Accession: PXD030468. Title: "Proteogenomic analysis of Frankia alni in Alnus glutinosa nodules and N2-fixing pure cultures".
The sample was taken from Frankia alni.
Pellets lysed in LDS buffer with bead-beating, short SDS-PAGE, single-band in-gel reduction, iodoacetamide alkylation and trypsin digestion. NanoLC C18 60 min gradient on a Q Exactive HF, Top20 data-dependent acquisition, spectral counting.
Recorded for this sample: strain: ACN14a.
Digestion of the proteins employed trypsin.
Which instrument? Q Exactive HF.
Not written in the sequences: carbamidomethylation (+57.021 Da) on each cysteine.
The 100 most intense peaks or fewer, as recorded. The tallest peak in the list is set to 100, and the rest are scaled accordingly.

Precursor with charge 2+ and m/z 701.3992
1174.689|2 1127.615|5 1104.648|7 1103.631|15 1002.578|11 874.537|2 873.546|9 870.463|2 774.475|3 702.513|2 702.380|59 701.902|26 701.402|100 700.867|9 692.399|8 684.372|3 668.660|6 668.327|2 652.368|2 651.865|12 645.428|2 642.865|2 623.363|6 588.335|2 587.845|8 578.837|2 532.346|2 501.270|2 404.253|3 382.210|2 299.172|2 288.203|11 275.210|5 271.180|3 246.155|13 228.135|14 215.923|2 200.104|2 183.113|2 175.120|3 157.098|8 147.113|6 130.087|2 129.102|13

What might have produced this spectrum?
VGAATEVELKEKK
Confidence: confident

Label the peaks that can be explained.
701.40 [precursor^2] | 701.90 [precursor^2 isotope] | 1103.63 [y9] | 228.14 [b3] | 129.10 [a2] | 651.87 [y12^2] | 1002.58 [y8] | 873.55 [y7] | 157.10 [b2] | 692.40 [precursor-18^2] | 587.85 [y10^2] | 147.11 [y1] | 623.36 [y11^2] | 275.21 [y2] | 1127.62 [b11] | 774.48 [y6] | 404.25 [y3] | 271.18 [a4] | 382.21 [b5-18] | 299.17 [b4] | 652.37 [y12^2 isotope] | 130.09 [y1-17] | 578.84 [y10-18^2] | 642.87 [y12-18^2] | 1174.69 [y10] | 645.43 [y5] | 870.46 [b9] | 200.10 [internal GAA] | 532.35 [y4]